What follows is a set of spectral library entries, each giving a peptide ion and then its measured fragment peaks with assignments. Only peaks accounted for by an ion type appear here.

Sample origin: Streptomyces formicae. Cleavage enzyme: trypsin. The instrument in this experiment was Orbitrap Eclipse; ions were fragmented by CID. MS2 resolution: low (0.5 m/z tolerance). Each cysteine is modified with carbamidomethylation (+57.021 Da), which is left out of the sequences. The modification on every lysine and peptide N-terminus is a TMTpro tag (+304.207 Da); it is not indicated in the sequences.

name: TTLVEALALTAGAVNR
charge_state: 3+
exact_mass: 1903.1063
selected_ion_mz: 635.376
mass_to_charge: [230.10,289.10,388.23,389.12,406.30,459.26,516.28,516.87,552.31,587.31,588.35,608.82,650.39,659.51,685.92,688.35,689.37,694.89,723.44,758.94,783.46,784.41,801.47,802.47,808.43,854.44,872.51,919.49]
relInt: [0.025,0.055,0.135,0.025,0.052,0.163,0.694,0.274,0.432,0.210,0.044,0.309,0.244,0.342,1.000,0.185,0.041,0.066,0.222,0.245,0.032,0.019,0.078,0.031,0.158,0.030,0.045,0.036]
ion: ["y_4 2+","y_2","y_3","y_3 isotope","b_1","y_4","y_5","b_7 2+","b_8 2+","y_6","y_6 isotope","b_9 2+","b_10-H2O 2+","b_10 2+","b_11-H2O 2+","y_7","y_7 isotope","b_11 2+","b_12 2+","b_13 2+","y_8-H2O","y_8-H2O isotope","y_8","y_8 isotope","b_14 2+","y_9-H2O","y_9","b_6"]
Confidence: 99%

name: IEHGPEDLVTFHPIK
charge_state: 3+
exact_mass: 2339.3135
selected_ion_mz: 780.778
mass_to_charge: [451.30,541.78,564.40,598.28,629.88,647.83,661.46,662.45,689.33,698.23,762.85,771.89,798.48,828.93,831.42,840.44,897.60,945.54,961.95,1046.67,1082.66,1294.62,1542.74]
relInt: [0.169,0.083,0.090,0.105,0.126,0.182,1.000,0.156,0.475,0.064,0.327,0.151,0.108,0.055,0.044,0.420,0.147,0.110,0.056,0.078,0.148,0.055,0.088]
ion: ["y_1","b_7 2+","y_2","b_8 2+","y_8 2+","b_9 2+","y_3","y_3 isotope","b_10-H2O 2+","b_10 2+","b_11-H2O 2+","b_11 2+","y_4","y_12 2+","b_12-H2O 2+","b_12 2+","y_13 2+","y_5 or b_14 2+","y_14 2+","y_6","b_7","b_9","b_11"]
Confidence: 99%

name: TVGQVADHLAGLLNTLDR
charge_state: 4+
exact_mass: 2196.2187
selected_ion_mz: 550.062
mass_to_charge: [290.11,403.20,451.24,504.25,618.33,619.32,648.83,677.41,690.47,713.35,714.37,731.36,733.90,790.40]
relInt: [0.083,0.186,0.209,0.149,0.314,0.096,0.056,0.334,0.049,0.065,0.070,0.055,1.000,0.201]
ion: ["y_2","y_3","y_8 2+","y_4","y_5","y_5 isotope","b_10 2+","b_11 2+","b_4","y_6-H2O","y_6-NH3","y_6","b_12 2+","b_13 2+"]
Confidence: 99%

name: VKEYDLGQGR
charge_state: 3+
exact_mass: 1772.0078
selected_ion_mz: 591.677
mass_to_charge: [404.21,417.25,418.68,483.29,530.26,531.34,585.84,622.45,678.85,685.29,771.48,799.91,808.41]
relInt: [0.041,0.029,0.043,0.070,0.521,0.098,0.069,1.000,0.043,0.067,0.056,0.034,0.342]
ion: ["b_1","y_4","b_2 2+","b_3 2+","y_5","y_5 isotope","p-H2O 3+","b_5 2+","b_6 2+","y_9 2+","b_8 2+","b_9 2+","y_7"]
Confidence: 99%